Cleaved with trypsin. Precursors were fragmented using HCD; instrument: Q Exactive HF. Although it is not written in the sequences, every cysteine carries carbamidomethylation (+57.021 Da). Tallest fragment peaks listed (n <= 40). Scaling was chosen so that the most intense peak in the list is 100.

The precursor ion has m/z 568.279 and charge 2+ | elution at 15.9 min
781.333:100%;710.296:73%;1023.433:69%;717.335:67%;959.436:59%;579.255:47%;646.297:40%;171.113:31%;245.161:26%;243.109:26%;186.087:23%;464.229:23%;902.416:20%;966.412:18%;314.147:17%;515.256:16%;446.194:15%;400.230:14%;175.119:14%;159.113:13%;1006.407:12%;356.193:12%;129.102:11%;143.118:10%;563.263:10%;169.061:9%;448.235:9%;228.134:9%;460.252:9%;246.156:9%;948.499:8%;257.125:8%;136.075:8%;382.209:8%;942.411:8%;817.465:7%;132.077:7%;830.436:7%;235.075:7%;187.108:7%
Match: M[+15.9949]SAEQISTPR
Probability correct: 0.35
Competing matches: nothing close
Neutral mass: 1134.543 Da
Identified fragments:
  175.119 y1
  235.075 b2
  356.193 y3-NH3
  460.252 y4
  830.436 y7